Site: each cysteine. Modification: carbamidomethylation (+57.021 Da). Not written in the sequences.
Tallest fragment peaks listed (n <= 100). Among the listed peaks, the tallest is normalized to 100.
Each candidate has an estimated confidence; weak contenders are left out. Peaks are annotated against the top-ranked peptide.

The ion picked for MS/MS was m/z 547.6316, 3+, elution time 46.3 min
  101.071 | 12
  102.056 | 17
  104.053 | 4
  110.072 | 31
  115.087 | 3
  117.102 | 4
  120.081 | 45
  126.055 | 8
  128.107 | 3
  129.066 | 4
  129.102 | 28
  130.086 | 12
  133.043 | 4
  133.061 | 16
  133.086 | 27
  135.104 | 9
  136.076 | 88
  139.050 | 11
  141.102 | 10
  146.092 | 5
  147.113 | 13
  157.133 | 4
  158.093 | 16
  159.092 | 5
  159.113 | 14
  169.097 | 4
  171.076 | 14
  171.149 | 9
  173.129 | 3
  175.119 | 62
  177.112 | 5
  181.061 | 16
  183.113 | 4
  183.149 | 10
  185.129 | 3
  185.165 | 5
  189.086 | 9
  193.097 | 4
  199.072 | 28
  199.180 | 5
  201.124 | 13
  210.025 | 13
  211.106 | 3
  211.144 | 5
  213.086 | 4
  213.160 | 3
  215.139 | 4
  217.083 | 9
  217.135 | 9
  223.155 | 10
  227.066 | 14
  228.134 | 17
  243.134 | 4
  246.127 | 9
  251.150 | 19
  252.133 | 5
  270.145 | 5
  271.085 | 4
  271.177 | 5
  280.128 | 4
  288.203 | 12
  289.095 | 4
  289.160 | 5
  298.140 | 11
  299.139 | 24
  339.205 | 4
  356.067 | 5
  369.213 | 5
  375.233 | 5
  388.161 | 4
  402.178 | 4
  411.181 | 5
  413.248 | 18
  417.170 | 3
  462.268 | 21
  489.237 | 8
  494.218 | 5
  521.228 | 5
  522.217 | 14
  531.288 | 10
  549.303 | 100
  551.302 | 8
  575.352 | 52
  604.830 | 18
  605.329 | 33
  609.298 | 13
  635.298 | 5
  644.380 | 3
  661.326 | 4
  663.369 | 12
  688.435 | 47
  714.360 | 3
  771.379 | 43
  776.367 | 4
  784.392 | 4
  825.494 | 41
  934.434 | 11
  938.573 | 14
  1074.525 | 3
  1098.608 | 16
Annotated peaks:
* 175.119 = y1
* 288.203 = y2
* 375.233 = y3
* 462.268 = y4
* 575.352 = y5
* 688.435 = y6
* 825.494 = y7
* 413.248 = y7(2+)
* 938.573 = y8
* 1098.608 = y9
* 663.369 = y11(2+)
* 217.083 = b2
* 158.093 = y1-17
* 271.177 = y2-17
* 604.830 = y10-18(2+)
* 605.329 = y10-17(2+)
* 199.072 = b2-18
* 298.140 = b3-18
* 102.056 = a1
* 189.086 = a2
* 402.178 = internal QCL
* 411.181 = internal CLH
* 101.071 = immonium Q
* 110.072 = immonium H
* 133.043 = immonium C(cam)
ID: ESVVQCLHILSSLR
Probability correct: 99%
Close rivals: n/a
PTMs: only the fixed ones; Formula: C70H121N21O22S; Calculated monoisotopic mass: 1639.8716 Da; Mass error: +0.8 ppm; Matched intensity: 37%; Backbone bonds with an ion: 11 of 13; Species: Homo sapiens; Observed mass: 1639.873 Da; Order taken from the database: E1-S2, V4-Q5

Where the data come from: Sample source (organism): Homo sapiens. Proteolysis: trypsin. Fragmentation technique: HCD.